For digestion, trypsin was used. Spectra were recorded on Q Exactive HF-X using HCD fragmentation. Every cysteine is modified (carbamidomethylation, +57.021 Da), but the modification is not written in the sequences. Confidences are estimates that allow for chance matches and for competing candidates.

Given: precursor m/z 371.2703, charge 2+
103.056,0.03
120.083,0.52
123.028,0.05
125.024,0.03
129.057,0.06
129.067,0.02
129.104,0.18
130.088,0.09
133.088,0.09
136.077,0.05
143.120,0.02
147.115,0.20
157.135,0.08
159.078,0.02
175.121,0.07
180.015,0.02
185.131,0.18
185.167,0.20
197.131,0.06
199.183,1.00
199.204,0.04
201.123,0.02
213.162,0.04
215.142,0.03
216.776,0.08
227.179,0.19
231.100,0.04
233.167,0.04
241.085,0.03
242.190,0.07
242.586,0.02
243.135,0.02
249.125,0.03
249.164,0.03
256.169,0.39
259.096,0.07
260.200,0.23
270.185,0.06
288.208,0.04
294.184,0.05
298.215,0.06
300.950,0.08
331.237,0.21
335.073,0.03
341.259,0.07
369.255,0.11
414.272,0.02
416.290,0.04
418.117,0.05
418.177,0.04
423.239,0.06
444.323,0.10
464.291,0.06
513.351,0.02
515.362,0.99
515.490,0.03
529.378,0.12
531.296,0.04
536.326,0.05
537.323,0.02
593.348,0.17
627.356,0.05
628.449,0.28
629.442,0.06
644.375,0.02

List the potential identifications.
IIAALIK (firm, 99%)

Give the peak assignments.
147.115,y1 +K
260.200,y2 +I
444.323,y4 +AL
515.362,y5 +A
628.449,y6 +I
227.179,b2 +II
298.215,b3 +A
369.255,b4 +A
129.104,y1-H2O
130.088,y1-NH3
242.190,y2-H2O
199.183,a2
341.259,a4
157.135,int IA-CO
185.131,int IA
256.169,int IAA

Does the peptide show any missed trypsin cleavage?
It has none.

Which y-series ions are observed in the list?
y1, y2, y4, y5 and y6.

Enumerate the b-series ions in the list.
b2, b3 and b4.

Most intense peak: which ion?
m/z 199.183: a2, the first 2 residues (II), charge 1+, minus CO.